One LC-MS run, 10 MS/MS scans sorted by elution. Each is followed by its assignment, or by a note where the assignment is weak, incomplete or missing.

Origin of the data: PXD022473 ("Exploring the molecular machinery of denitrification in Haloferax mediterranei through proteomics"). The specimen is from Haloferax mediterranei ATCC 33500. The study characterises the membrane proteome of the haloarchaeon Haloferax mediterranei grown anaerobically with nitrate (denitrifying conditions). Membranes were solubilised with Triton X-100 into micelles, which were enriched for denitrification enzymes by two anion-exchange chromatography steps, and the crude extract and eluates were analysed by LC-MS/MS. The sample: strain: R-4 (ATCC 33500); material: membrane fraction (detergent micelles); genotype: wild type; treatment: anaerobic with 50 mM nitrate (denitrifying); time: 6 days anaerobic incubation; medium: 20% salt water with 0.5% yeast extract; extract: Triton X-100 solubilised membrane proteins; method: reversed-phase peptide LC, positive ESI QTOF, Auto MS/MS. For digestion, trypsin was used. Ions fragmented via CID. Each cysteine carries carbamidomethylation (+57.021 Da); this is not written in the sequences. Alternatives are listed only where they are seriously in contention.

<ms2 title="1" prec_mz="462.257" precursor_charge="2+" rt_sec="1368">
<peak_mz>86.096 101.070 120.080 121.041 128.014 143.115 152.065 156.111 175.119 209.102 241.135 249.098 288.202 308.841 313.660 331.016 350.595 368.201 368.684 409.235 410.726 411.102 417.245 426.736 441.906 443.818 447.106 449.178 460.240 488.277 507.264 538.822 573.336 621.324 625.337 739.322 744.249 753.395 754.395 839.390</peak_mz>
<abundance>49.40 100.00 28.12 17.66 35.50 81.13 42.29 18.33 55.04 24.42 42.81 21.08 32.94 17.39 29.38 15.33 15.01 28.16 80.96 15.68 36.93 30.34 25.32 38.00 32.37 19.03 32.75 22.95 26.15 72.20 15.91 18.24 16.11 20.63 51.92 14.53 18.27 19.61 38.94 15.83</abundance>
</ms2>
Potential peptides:
#1 GIQHAEIR, high
Labelled peaks: 101.07 Q immonium, 143.12 a2, 368.68 y6-NH3++, 488.28 y4, 175.12 y1, 625.34 y5, 86.10 L/I immonium, 288.20 y2, 368.20 y6-H2O++, 417.25 y3, 753.40 y6, 507.26 b5

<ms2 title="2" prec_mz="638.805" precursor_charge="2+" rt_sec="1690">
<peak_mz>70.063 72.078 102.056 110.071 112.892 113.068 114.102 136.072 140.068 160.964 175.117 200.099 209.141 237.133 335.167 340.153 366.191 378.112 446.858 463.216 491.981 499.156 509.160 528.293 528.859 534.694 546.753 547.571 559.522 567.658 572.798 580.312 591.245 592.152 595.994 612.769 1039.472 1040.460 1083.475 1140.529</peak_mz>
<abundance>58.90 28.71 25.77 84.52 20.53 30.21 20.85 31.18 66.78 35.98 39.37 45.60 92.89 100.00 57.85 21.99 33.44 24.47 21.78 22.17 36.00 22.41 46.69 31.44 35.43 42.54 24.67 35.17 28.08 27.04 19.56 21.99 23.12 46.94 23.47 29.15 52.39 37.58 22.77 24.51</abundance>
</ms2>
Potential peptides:
#1 HVFIGTSDEDR picked at isotope +1, low
Labelled peaks: 237.13 b2, 209.14 a2, 110.07 H immonium, 1039.47 y9, 175.12 y1, 366.19 b3-H2O, 72.08 V immonium, 102.06 E immonium, 1083.48 b10-H2O

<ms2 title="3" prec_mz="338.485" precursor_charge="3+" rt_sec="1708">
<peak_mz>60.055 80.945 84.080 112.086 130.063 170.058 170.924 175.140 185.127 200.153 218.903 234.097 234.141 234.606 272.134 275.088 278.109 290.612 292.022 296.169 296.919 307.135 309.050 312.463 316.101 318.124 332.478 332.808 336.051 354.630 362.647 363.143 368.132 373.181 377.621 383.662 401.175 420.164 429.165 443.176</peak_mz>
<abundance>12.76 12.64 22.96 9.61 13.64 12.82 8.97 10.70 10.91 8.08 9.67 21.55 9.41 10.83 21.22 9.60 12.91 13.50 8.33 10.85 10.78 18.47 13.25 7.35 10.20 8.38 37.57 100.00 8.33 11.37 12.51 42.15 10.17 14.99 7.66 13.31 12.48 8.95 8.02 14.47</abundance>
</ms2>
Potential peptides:
#1 RDEEWLK plus a calcium ion in place of two protons (+37.947 Da), site not determined, medium
Labelled peaks: 332.81 prec-NH3+++, 363.14 y5-NH3++, 332.48 prec-H2O+++, 84.08 K-NH3 immonium, 272.13 b2, 307.14 y4++, 373.18 a3, 362.65 y5-H2O++, 401.18 b3, 112.09 R-NH3 immonium, 420.16 y6-H2O++, 429.17 y6++, 377.62 b5++

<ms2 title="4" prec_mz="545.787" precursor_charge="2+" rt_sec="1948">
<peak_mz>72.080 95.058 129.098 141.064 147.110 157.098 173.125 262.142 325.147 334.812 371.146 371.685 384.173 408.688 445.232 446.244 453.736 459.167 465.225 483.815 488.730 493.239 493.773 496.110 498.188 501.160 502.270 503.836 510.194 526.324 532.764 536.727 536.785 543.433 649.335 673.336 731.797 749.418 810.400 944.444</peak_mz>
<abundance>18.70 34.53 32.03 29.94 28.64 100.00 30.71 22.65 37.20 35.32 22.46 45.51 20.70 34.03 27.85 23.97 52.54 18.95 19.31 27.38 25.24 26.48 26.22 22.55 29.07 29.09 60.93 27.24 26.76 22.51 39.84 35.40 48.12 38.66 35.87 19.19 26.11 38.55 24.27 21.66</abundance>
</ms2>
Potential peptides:
#1 SPSAVHHIDK, high
Labelled peaks: 157.10 a2, 502.27 y9++, 453.74 y8++, 536.79 prec-H2O++, 325.15 b4-H2O, 649.34 y5, 147.11 y1, 445.23 y8-NH3++, 262.14 y2, 944.44 b9, 72.08 V immonium

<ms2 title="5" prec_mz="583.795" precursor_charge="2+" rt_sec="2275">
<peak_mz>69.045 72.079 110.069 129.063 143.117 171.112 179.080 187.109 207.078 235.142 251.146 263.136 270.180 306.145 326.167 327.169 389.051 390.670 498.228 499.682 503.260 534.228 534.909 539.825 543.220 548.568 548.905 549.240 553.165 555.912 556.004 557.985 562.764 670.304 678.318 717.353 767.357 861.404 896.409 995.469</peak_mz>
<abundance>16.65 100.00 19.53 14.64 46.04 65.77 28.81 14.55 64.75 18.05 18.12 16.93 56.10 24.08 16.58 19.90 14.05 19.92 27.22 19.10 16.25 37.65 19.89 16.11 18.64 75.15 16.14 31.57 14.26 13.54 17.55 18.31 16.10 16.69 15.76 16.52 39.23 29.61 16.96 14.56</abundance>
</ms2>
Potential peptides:
#1 AVVEASEDFAK picked at isotope +1, very low
Labelled peaks: 72.08 V immonium, 171.11 b2, 270.18 b3, 143.12 a2, 767.36 y7, 498.23 y9++, 896.41 y8, 678.32 y6-H2O, 995.47 y9

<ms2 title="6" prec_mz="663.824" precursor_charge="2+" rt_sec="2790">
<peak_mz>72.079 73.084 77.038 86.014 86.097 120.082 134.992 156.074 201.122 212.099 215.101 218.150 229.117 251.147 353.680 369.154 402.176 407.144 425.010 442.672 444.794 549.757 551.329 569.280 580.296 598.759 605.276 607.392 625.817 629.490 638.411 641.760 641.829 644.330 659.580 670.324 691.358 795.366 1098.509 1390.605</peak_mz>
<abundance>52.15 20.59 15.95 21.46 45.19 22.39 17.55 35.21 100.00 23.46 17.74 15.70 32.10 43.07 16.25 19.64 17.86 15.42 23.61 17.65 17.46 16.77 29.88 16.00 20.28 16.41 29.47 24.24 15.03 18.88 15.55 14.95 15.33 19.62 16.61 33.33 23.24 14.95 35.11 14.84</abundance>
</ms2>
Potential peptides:
#1 VEADELTYHLH, low
Labelled peaks: 201.12 a2, 72.08 V immonium, 86.10 L/I immonium, 251.15 y2-H2O, 156.07 y1, 1098.51 y9, 670.32 y5, 229.12 b2, 605.28 y10-H2O++, 402.18 TYH internal, 549.76 y9++, 569.28 y4

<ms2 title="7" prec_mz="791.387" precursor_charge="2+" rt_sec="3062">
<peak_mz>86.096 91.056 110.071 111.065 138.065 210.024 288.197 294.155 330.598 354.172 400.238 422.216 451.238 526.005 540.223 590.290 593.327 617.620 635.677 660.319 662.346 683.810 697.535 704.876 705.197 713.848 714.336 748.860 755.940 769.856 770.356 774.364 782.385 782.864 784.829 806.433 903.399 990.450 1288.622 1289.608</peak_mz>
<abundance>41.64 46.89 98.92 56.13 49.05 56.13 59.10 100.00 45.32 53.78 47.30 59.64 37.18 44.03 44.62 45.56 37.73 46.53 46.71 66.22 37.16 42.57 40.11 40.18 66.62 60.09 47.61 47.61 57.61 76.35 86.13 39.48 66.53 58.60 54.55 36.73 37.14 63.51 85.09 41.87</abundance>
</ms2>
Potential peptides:
#1 VGHGAGISENAGDELR, medium
Labelled peaks: 294.16 b3, 110.07 H immonium, 1288.62 y13, 782.39 prec-H2O++, 660.32 y6, 990.45 y9, 422.22 b5, 288.20 y2, 782.86 prec-NH3++, 86.10 L/I immonium, 774.36 y7

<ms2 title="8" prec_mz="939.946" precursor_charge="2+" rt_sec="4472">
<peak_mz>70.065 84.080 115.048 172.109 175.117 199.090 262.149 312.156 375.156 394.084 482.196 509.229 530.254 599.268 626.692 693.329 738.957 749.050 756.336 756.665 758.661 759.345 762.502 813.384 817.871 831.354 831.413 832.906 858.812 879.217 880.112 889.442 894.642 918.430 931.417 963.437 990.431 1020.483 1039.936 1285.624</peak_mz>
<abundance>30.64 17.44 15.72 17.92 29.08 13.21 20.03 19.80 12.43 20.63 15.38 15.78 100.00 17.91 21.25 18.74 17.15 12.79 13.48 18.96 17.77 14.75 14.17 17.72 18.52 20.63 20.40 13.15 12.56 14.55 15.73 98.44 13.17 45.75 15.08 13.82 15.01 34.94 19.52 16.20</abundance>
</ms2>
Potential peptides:
#1 ESIDK[Carbamyl]GWMPVYPEER, very low
Labelled peaks: 530.25 y4, 889.44 y7, 1020.48 y8, 70.07 P immonium, 175.12 y1, 312.16 b3-H2O, 693.33 y5, 599.27 b5-NH3, 931.42 prec-NH3++, 990.43 b8

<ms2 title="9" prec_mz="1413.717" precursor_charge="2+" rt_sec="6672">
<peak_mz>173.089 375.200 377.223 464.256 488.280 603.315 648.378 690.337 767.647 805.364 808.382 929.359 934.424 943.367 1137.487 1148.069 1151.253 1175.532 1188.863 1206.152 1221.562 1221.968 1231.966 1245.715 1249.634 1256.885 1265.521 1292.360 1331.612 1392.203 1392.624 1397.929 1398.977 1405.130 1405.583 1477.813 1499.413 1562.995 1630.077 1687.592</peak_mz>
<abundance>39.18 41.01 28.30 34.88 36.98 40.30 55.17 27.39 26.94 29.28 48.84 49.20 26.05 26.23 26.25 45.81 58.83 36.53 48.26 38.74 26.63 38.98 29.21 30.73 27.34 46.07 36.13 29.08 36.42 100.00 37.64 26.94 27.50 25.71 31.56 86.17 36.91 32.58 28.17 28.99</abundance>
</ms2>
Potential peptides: unidentified

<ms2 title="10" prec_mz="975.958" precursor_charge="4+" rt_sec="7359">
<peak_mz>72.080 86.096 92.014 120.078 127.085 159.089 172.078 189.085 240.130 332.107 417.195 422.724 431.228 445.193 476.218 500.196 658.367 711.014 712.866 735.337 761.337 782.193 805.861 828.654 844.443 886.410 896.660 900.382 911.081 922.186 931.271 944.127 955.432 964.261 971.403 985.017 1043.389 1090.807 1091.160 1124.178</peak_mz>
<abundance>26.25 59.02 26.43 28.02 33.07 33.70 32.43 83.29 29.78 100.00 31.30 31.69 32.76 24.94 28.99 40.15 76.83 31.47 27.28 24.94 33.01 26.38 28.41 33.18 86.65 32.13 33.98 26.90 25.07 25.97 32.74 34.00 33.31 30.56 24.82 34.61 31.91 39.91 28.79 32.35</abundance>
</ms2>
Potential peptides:
#1 SEDLSVALIDHILDEHDVEADDVEDLM[Oxidation]WGVAQQR plus a sodium ion in place of a proton (+21.982 Da), site not determined, low
Labelled peaks: 332.11 b3, 844.44 y7, 189.09 a2, 658.37 y6, 86.10 L/I immonium, 159.09 W immonium, 431.23 y3, 422.72 y7++, 711.01 b19+++, 417.20 a4, 72.08 V immonium, 445.19 b4, 735.34 y12++